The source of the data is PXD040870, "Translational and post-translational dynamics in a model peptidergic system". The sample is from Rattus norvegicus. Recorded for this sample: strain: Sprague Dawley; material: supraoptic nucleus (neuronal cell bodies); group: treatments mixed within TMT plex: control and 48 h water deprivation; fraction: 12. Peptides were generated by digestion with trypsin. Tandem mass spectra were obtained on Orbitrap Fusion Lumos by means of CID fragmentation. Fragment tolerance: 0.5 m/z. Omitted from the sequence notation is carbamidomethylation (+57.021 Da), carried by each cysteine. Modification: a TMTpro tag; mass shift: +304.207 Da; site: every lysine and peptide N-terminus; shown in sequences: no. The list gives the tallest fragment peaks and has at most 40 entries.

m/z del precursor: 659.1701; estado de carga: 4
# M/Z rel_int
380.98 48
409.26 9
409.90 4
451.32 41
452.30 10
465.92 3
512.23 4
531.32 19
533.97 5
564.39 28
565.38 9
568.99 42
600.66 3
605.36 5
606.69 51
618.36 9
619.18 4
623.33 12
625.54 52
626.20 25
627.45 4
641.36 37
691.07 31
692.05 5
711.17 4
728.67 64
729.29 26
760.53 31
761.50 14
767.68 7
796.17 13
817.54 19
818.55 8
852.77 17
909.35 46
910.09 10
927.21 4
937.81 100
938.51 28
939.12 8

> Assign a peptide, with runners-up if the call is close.
TIDKPAWLGLLGPVIK
Assignment confidence: 99%

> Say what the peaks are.
380.98 -> y4^2 | 409.26 -> y5^2 | 451.32 -> y1 | 452.30 -> y1 iso1 | 465.92 -> y6^2 | 533.97 -> b4^2 | 564.39 -> y2 | 565.38 -> y2 iso1 | 618.36 -> b6^2 | 711.17 -> b7^2 | 760.53 -> y4 | 761.50 -> y4 iso1 | 767.68 -> b8^2 | 796.17 -> b9^2 | 817.54 -> y5 | 818.55 -> y5 iso1 | 852.77 -> b10^2 | 909.35 -> b11^2 | 937.81 -> b12^2

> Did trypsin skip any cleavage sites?
No site was missed.